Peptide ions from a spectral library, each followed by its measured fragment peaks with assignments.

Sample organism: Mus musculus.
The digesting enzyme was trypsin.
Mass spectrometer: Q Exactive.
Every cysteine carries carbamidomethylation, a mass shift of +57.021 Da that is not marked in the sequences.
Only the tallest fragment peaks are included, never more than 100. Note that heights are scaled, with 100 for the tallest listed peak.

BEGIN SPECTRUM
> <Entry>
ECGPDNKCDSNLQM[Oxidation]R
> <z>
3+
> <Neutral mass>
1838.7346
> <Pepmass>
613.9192
mz | I (%) | Annotation
127.086 | 19 | 
129.066 | 100 | 
129.103 | 42 | 
133.043 | 21 | imm(C(cam))
147.076 | 24 | 
147.113 | 5 | 
155.081 | 19 | 
173.091 | 9 | 
175.119 | 42 | y(1)
181.061 | 50 | 
202.082 | 6 | 
210.087 | 25 | 
213.086 | 6 | 
218.059 | 5 | 
226.118 | 7 | 
238.082 | 19 | 
243.145 | 6 | 
244.075 | 35 | 
244.166 | 7 | 
253.165 | 6 | 
258.154 | 9 | y(2)-CH4SO
262.086 | 8 | a(2)
270.107 | 25 | int(GPD)
272.069 | 26 | b(2)-H2O
273.051 | 6 | 
276.064 | 10 | 
288.203 | 12 | 
290.079 | 20 | b(2)
322.152 | 30 | y(2)
327.130 | 7 | int(PDN)
329.090 | 20 | b(3)-H2O
354.036 | 6 | 
363.097 | 6 | int(CDS)
384.148 | 12 | int(GPDN)
386.212 | 53 | y(3)-CH4SO
450.213 | 49 | y(3)
498.294 | 10 | 
499.229 | 7 | 
499.298 | 64 | y(4)-CH4SO
510.158 | 12 | 
512.238 | 8 | 
513.864 | 34 | 
525.964 | 25 | 
542.344 | 19 | 
544.024 | 11 | 
563.294 | 25 | y(4)
564.460 | 12 | 
575.098 | 42 | 
594.785 | 7 | 
595.100 | 11 | 
609.792 | 8 | 
616.465 | 7 | 
639.827 | 8 | 
677.336 | 21 | y(5)
700.376 | 35 | y(6)-CH4SO
715.337 | 17 | 
735.319 | 23 | 
743.848 | 35 | 
744.345 | 36 | 
747.343 | 7 | y(6)-NH3
747.832 | 8 | 
758.817 | 7 | 
764.373 | 10 | y(6)
767.829 | 7 | 
775.838 | 27 | y(13)²⁺
776.337 | 28 | y(13)²⁺ M+1
815.399 | 12 | y(7)-CH4SO
879.399 | 20 | y(7)
958.406 | 9 | 
975.437 | 42 | y(8)-CH4SO
976.429 | 11 | 
1039.434 | 9 | y(8)
END SPECTRUM
Match confidence: 99%